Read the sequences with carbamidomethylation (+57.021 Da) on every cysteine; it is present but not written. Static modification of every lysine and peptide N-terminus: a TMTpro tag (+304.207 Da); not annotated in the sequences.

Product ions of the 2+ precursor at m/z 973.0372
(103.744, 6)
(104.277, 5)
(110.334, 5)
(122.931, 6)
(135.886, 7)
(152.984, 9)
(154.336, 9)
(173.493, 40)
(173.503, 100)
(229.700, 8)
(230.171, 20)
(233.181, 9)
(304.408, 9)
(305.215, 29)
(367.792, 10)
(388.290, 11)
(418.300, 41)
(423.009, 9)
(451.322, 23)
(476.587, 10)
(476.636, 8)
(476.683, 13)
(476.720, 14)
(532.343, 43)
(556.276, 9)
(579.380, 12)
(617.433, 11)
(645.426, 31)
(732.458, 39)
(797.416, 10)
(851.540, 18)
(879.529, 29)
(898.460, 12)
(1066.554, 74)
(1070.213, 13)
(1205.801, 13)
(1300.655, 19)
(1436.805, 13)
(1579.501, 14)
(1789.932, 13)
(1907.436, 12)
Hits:
* LNISFPATGCQ[+0.9840]K: 60%
* another sequence or form: 40%
Observed mass: 1944.060 Da
Marked peaks:
| m/z | ion |
|---|---|
| 305.215 | whole tag |
| 418.300 | b1 |
| 451.322 | y1 |
| 532.343 | b2 |
| 617.433 | a3 |
| 645.426 | b3 |
| 732.458 | b4 |
| 797.416 | y4 |
| 879.529 | b5 |
| 898.460 | y5 |
| 1066.554 | y7 |
| 1300.655 | y9 |

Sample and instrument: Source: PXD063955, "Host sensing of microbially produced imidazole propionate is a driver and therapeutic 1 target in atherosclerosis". The origin of the sample is Mus musculus. Enzyme used for proteolysis: trypsin. Instrument used: Orbitrap Fusion. Fragmentation used: HCD.